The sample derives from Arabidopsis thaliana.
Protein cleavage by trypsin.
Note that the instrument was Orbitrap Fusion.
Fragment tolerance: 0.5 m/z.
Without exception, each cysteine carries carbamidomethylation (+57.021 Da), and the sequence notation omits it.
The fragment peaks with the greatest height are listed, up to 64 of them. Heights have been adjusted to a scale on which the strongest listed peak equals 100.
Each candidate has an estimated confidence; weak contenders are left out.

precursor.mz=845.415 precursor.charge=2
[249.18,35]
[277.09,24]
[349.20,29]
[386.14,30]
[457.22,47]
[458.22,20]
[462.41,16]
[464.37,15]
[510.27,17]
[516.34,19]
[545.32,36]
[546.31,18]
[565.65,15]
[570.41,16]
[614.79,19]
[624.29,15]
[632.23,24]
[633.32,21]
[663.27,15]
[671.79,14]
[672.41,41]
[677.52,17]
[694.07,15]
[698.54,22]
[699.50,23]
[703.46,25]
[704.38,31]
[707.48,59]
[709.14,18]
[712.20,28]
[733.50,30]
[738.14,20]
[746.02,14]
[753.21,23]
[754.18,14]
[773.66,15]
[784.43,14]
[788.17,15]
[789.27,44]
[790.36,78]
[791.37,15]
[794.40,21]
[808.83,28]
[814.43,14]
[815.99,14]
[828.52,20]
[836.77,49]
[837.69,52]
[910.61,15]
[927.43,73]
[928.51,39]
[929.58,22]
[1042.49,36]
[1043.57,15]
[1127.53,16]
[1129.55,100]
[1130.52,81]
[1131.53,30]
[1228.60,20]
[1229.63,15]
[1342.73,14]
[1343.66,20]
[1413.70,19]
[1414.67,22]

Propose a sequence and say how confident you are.
- IYANVSDHSASPVSSR | high

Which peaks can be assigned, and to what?
a(2) (249.18), b(2) (277.09), y(3) (349.20), y(9)²⁺ (464.37), y(5) (545.32), y(12)²⁺ (614.79), y(6) (632.23), y(13)²⁺ or b(13)²⁺ (671.79), y(7) (703.46), y(14)²⁺ (707.48), y(15)²⁺ (789.27), y(8) (790.36), y(8) iso1 (791.37), prec-H2O²⁺ (836.77), y(9) (927.43), y(9) iso1 (928.51), y(10) (1042.49), y(10) iso1 (1043.57), b(11)-H2O (1127.53), y(11) (1129.55), y(11) iso1 (1130.52), y(12) (1228.60), y(12) iso1 (1229.63), y(13) (1342.73), y(14) (1413.70)

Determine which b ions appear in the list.
b2.

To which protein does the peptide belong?
Small ribosomal subunit protein mL103 (rPPR7) (At4g36680, Q9M065), residues 52 to 67 (shared; other genes: 1).

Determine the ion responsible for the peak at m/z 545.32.
For m/z 545.32, the assignment is y(5): the last 5 residues (PVSSR), charge 1+.

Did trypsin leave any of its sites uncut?
Zero.